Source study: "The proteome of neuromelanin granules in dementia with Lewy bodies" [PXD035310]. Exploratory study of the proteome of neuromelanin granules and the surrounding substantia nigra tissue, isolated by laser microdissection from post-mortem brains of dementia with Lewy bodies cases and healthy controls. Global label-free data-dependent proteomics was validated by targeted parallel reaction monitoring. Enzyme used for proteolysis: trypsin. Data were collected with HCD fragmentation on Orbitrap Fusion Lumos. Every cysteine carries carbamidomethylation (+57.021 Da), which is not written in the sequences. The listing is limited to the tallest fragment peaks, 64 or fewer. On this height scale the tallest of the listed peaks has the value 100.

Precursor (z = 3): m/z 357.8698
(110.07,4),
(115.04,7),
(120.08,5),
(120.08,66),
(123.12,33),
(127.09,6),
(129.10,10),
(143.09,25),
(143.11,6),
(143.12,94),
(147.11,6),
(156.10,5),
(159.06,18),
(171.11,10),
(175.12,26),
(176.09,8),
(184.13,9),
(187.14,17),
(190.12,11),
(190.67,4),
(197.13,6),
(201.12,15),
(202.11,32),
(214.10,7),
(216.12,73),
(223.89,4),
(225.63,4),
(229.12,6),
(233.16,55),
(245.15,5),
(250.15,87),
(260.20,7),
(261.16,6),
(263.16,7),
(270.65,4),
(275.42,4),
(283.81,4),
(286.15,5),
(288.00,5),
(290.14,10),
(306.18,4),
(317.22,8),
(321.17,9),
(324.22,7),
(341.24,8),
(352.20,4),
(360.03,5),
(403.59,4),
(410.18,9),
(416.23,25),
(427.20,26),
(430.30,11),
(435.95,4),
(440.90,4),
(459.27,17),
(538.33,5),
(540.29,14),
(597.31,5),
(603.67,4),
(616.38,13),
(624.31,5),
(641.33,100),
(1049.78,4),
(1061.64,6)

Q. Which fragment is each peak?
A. H immonium 110.07; F immonium 120.08; a2 143.12; b2 171.11; y1 175.12; y3++ 214.10; y4++ 270.65; y2 290.14; y5++ 321.17; internal TIH 352.20; y3-NH3 410.18; y3 427.20; y4 540.29; y5-NH3 624.31; y5 641.33

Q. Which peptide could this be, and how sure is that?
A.
  GLFITIHDR, probability 99%